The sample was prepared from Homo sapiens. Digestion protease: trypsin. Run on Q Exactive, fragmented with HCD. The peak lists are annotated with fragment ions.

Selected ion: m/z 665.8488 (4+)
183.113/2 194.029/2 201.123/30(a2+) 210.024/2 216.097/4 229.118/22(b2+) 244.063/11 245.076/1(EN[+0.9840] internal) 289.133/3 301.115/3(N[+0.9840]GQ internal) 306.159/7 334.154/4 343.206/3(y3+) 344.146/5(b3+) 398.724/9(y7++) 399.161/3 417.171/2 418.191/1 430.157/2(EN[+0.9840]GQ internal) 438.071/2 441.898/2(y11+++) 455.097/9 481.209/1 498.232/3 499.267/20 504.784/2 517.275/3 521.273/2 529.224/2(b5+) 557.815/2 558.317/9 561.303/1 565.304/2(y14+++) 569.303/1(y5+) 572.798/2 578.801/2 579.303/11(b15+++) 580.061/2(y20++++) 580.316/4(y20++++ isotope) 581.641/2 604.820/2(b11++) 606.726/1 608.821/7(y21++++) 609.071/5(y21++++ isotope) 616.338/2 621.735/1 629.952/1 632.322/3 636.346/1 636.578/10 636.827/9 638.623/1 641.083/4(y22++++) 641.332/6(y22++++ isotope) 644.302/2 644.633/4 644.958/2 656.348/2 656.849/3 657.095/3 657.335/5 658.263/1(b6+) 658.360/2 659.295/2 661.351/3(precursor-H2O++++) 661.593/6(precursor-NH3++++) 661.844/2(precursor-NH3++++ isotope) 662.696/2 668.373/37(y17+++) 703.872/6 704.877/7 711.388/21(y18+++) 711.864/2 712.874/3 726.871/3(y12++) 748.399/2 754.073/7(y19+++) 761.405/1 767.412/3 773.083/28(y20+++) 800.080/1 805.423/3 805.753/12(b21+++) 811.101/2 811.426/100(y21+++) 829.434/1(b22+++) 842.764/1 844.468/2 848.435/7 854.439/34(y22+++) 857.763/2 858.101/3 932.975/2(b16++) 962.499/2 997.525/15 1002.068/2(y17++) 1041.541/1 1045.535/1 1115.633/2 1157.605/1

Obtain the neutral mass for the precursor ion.
In daltons, 2659.366, from (m/z − 1.00728) × 4.

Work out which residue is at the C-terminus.
Arginine, i.e. R.

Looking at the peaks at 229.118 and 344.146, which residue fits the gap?
A difference of 115.028 is observed; it matches asparagine (N) with deamidation, residue mass 115.027.

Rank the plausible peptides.
  VEN[+0.9840]GQEPVIKLENRQEARPEPAR: 98%